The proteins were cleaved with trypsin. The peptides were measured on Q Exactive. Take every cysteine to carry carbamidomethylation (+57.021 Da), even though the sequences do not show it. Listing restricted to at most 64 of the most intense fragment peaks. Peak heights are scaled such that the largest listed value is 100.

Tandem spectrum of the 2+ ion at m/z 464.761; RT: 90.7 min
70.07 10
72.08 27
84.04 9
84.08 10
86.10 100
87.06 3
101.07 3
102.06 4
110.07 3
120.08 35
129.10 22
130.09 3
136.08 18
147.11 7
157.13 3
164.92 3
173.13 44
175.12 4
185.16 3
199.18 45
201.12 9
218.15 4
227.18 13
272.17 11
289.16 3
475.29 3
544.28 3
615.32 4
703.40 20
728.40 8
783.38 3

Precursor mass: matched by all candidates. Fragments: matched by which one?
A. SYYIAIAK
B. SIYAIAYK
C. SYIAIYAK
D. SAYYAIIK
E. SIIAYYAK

Candidate E. Matching the b and y ions to the spectrum gives 2 for A, 3 for B, 2 for C, 1 for D and 6 for E.

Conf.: 99%
Ions assigned:
147.11	y1
218.15	y2
544.28	y4
615.32	y5
728.40	y6
201.12	b2
129.10	y1-H2O
130.09	y1-NH3
173.13	a2
199.18	internal II-CO
227.18	internal II
84.08	imm K-NH3
86.10	imm L/I
136.08	imm Y